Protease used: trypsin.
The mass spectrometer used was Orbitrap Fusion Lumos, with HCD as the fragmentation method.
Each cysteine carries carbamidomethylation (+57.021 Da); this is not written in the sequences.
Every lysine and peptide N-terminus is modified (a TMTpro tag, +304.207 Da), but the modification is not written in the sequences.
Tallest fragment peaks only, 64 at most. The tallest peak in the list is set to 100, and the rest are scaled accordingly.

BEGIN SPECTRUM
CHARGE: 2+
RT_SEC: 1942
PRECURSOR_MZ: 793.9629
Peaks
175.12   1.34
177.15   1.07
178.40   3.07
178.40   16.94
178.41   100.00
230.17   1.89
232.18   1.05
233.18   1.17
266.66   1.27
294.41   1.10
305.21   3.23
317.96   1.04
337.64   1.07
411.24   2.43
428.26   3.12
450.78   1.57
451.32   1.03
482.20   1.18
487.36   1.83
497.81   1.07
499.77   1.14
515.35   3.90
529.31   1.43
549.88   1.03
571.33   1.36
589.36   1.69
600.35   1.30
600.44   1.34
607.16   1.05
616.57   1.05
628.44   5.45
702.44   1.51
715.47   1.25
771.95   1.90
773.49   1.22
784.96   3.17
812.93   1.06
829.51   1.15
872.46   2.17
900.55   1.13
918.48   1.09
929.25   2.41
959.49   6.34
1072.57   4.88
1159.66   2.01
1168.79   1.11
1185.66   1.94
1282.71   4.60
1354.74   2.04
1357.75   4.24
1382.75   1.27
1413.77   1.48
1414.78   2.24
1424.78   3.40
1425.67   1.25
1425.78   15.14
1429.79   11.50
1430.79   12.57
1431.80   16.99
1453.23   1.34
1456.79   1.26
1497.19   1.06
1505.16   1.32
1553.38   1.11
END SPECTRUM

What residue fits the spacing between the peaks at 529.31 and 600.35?
The gap comes to 71.04. The residue that fits is alanine (A), residue mass 71.04.

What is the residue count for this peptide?
Peptide length = 13 residues.

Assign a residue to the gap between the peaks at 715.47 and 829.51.
The peaks are 114.04 apart, matching asparagine (N) with residue mass 114.04.

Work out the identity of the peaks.
175.12: y1; 305.21: intact tag; 411.24: y4-NH3; 428.26: y4; 487.36: a2; 515.35: b2; 529.31: y5; 600.35: y6; 600.44: a3; 628.44: b3; 715.47: b4; 784.96: precursor-H2O^2; 829.51: b5; 872.46: y9; 900.55: b6; 959.49: y10; 1072.57: y11; 1159.66: b9; 1185.66: y12

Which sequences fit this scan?
PLLSNASATPVGR
P(correct): 99%
Other possibilities: nothing close

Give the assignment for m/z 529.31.
At m/z 529.31 the ion is y5, which denotes the last 5 residues (TPVGR), charge 1+.

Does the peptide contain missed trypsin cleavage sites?
There are none.